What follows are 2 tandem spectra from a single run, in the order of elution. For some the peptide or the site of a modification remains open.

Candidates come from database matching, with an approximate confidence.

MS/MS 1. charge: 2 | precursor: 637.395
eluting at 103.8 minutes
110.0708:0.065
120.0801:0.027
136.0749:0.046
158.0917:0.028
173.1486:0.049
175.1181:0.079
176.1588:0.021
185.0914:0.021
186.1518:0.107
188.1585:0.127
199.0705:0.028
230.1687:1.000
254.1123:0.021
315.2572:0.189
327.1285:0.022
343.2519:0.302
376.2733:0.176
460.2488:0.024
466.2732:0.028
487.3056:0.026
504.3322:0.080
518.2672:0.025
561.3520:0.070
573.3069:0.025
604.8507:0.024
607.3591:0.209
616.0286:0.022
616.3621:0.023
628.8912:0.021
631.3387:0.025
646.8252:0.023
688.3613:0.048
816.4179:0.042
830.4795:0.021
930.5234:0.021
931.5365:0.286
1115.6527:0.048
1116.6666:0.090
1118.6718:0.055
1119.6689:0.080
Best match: (tmt)-LPSSVGQK(tmt) [55%]
Annotation:
110.0708:0.065 = ?
120.0801:0.027 = ?
136.0749:0.046 = ?
158.0917:0.028 = ?
173.1486:0.049 = ?
175.1181:0.079 = ?
176.1588:0.021 = ?
185.0914:0.021 = ?
186.1518:0.107 = ?
188.1585:0.127 = ?
199.0705:0.028 = ?
230.1687:1.000 = whole tag
254.1123:0.021 = ?
315.2572:0.189 = a1
327.1285:0.022 = ?
343.2519:0.302 = b1
376.2733:0.176 = y1
460.2488:0.024 = ?
466.2732:0.028 = y7++
487.3056:0.026 = y2-NH3
504.3322:0.080 = y2
518.2672:0.025 = ?
561.3520:0.070 = y3
573.3069:0.025 = ?
604.8507:0.024 = ?
607.3591:0.209 = ?
616.0286:0.022 = ?
616.3621:0.023 = ?
628.8912:0.021 = ?
631.3387:0.025 = ?
646.8252:0.023 = ?
688.3613:0.048 = ?
816.4179:0.042 = ?
830.4795:0.021 = ?
930.5234:0.021 = ?
931.5365:0.286 = y7
1115.6527:0.048 = ?
1116.6666:0.090 = ?
1118.6718:0.055 = ?
1119.6689:0.080 = ?

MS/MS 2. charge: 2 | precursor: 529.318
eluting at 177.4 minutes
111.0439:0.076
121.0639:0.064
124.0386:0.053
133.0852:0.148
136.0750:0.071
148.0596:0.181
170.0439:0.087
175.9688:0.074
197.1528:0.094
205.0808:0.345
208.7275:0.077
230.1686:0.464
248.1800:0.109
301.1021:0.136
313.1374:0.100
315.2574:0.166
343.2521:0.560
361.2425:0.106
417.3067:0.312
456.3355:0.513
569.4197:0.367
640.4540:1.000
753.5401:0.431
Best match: no peptide assigned

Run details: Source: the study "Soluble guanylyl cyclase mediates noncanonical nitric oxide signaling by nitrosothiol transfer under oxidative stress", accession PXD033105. The study covers Mus musculus and Rattus norvegicus. Digested with trypsin. Acquisition instrument: Q Exactive HF.